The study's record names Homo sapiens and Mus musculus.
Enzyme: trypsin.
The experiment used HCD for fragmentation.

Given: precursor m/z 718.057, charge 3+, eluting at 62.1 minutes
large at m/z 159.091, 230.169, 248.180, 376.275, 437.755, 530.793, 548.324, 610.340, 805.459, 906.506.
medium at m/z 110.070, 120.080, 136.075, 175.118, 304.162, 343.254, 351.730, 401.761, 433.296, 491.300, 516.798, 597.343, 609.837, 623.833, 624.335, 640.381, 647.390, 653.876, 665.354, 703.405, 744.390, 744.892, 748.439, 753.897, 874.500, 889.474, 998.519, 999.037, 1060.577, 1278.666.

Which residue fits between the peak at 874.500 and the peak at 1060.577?
The distance between the peaks is 186.077, which fits the residue mass of tryptophan (W), 186.079.

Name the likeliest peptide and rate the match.
[TMT6plex]-K[TMT6plex]DGDWWTGTVGDK[TMT6plex]
Probability correct: 99%

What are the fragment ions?
ion	m/z
immonium W	159.091
intact tag	230.169
b2(2+)	351.730
y1	376.275
b4(2+)	437.755
y2	491.300
b5(2+)	530.793
y3	548.324
b6(2+)	623.833
b6(2+) iso1	624.335
y4	647.390
b7-18(2+)	665.354
b9-18(2+)	744.390
b9-18(2+) iso1	744.892
y5	748.439
y6	805.459
b4	874.500
y7-17	889.474
y7	906.506
b5	1060.577
y9	1278.666